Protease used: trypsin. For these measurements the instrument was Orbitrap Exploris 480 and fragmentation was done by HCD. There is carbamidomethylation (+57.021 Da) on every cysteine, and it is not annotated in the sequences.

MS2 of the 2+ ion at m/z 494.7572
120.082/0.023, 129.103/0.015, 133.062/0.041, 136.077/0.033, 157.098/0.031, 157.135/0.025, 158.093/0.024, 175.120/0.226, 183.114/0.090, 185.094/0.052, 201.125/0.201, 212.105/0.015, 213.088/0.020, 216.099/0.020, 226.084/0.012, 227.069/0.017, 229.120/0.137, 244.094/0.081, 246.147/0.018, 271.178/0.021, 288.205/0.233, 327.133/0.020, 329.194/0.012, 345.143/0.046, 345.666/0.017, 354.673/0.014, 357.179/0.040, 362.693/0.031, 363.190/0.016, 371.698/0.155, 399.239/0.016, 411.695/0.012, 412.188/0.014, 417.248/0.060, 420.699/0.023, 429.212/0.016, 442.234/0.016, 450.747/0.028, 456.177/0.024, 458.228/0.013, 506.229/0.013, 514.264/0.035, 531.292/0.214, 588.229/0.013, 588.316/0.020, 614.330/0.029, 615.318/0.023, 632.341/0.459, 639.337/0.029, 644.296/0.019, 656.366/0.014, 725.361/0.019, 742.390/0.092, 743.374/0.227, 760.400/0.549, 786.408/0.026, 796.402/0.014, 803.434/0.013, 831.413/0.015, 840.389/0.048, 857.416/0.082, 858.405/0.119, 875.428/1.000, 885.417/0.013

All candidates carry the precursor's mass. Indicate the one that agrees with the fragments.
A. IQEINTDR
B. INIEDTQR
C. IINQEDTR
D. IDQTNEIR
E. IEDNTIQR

Option D. The b and y ions that match come to 2 for A, 2 for B, 2 for C, 10 for D and 2 for E.

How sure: confident
Fragment annotation: [(175.120, "y1 +R"), (288.205, "y2 +I"), (417.248, "y3 +E"), (531.292, "y4 +N"), (632.341, "y5 +T"), (760.400, "y6 +Q"), (875.428, "y7 +D"), (229.120, "b2 +ID"), (357.179, "b3 +Q"), (458.228, "b4 +T"), (158.093, "y1-NH3"), (271.178, "y2-NH3"), (399.239, "y3-H2O"), (514.264, "y4-NH3"), (614.330, "y5-H2O"), (615.318, "y5-NH3"), (742.390, "y6-H2O"), (743.374, "y6-NH3"), (371.698, "y6-H2O²⁺"), (857.416, "y7-H2O"), (858.405, "y7-NH3"), (429.212, "y7-H2O²⁺"), (201.125, "a2"), (216.099, "TN internal"), (244.094, "DQ internal"), (327.133, "DQT-H2O internal"), (345.143, "DQT internal")]